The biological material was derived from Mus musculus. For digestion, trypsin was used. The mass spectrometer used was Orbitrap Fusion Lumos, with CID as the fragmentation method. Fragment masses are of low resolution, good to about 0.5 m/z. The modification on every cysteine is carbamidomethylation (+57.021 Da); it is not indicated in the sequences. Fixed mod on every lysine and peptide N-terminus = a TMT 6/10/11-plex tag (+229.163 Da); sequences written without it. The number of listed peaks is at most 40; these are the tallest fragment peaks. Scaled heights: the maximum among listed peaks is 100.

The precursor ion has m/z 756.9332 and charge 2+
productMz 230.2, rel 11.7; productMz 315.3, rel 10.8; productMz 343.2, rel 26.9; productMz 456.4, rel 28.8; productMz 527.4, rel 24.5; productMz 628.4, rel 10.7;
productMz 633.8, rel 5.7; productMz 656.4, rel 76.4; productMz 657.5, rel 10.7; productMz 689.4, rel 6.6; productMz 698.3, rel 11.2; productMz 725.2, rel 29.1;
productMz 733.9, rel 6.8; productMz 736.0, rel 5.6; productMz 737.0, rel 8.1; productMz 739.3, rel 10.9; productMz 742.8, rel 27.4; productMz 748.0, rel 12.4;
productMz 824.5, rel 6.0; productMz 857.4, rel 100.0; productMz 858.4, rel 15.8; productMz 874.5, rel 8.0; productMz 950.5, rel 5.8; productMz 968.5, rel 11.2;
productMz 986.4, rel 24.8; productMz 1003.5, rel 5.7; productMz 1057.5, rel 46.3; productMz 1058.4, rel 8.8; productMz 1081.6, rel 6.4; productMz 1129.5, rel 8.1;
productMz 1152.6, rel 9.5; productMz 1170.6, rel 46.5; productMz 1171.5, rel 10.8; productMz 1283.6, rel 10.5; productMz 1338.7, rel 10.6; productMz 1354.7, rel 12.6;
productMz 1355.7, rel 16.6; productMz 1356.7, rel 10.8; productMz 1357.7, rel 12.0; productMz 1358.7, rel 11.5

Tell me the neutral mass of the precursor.
Mass (neutral) 1511.852 Da, computed as (m/z − 1.00728) × 2.

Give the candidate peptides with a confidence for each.
LLAEPAGSLAGER [0.99]

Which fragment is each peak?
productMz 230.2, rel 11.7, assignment n/a; productMz 315.3, rel 10.8, assignment a1; productMz 343.2, rel 26.9, assignment b1; productMz 456.4, rel 28.8, assignment b2; productMz 527.4, rel 24.5, assignment b3; productMz 628.4, rel 10.7, assignment a4;
productMz 633.8, rel 5.7, assignment n/a; productMz 656.4, rel 76.4, assignment b4; productMz 657.5, rel 10.7, assignment b4 M+1; productMz 689.4, rel 6.6, assignment y7; productMz 698.3, rel 11.2, assignment n/a; productMz 725.2, rel 29.1, assignment n/a;
productMz 733.9, rel 6.8, assignment n/a; productMz 736.0, rel 5.6, assignment n/a; productMz 737.0, rel 8.1, assignment n/a; productMz 739.3, rel 10.9, assignment n/a; productMz 742.8, rel 27.4, assignment n/a; productMz 748.0, rel 12.4, assignment parent-H2O++;
productMz 824.5, rel 6.0, assignment b6; productMz 857.4, rel 100.0, assignment y9; productMz 858.4, rel 15.8, assignment y9 M+1; productMz 874.5, rel 8.0, assignment n/a; productMz 950.5, rel 5.8, assignment b8-H2O; productMz 968.5, rel 11.2, assignment b8 or y10-H2O;
productMz 986.4, rel 24.8, assignment y10; productMz 1003.5, rel 5.7, assignment n/a; productMz 1057.5, rel 46.3, assignment y11; productMz 1058.4, rel 8.8, assignment y11 M+1; productMz 1081.6, rel 6.4, assignment b9; productMz 1129.5, rel 8.1, assignment n/a;
productMz 1152.6, rel 9.5, assignment b10; productMz 1170.6, rel 46.5, assignment y12; productMz 1171.5, rel 10.8, assignment y12 M+1; productMz 1283.6, rel 10.5, assignment n/a; productMz 1338.7, rel 10.6, assignment b12; productMz 1354.7, rel 12.6, assignment n/a;
productMz 1355.7, rel 16.6, assignment n/a; productMz 1356.7, rel 10.8, assignment n/a; productMz 1357.7, rel 12.0, assignment n/a; productMz 1358.7, rel 11.5, assignment n/a

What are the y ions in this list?
y7, y9, y10, y11 and y12.

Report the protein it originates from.
Inositol-tetrakisphosphate 1-kinase (Itpk1, Q8BYN3), residues 341 to 353.

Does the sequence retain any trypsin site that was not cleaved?
The peptide contains none.

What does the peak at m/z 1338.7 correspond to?
m/z 1338.7 represents b12, namely the first 12 residues (LLAEPAGSLAGE), charge 1+.